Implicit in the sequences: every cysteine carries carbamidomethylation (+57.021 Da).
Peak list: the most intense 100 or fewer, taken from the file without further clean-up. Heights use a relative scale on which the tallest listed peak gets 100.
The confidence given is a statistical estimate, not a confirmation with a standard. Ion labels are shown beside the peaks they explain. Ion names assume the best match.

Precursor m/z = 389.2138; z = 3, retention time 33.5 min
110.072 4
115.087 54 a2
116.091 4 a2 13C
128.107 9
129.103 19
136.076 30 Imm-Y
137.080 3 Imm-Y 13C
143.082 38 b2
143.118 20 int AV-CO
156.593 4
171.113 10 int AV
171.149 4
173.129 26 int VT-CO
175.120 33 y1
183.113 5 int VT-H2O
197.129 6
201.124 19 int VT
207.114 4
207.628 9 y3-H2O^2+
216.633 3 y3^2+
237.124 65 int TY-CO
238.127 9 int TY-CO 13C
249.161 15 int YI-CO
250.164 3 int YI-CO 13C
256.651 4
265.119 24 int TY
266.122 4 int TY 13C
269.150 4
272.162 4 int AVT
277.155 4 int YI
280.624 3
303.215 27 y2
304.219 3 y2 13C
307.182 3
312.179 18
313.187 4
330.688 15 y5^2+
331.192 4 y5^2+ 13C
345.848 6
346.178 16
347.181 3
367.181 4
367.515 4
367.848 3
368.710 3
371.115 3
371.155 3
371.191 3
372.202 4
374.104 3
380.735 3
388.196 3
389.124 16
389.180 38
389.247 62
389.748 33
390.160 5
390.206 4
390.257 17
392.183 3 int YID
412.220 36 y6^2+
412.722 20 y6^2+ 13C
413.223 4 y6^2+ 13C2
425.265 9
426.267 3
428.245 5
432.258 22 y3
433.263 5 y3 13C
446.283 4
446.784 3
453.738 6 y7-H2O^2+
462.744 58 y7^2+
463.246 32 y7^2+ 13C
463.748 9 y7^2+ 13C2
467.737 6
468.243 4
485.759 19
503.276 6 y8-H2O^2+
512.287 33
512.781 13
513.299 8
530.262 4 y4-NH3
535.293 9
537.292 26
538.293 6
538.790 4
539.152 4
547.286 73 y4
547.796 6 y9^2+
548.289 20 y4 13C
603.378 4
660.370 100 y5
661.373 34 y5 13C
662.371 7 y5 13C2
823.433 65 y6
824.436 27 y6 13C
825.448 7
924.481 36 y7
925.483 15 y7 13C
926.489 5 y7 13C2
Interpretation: AAVTYIDEKR
Posterior probability: 0.99
PTMs: none; Molecular formula: C51H84N14O17; Intensity explained: 68%; Protein: Serine/threonine-protein kinase PLK1 (PLK1, P53350); Species: Homo sapiens; Observed mass: 1164.620 Da; Order taken from the database: none

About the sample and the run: Sample species: Homo sapiens. Fragmentation mode: HCD.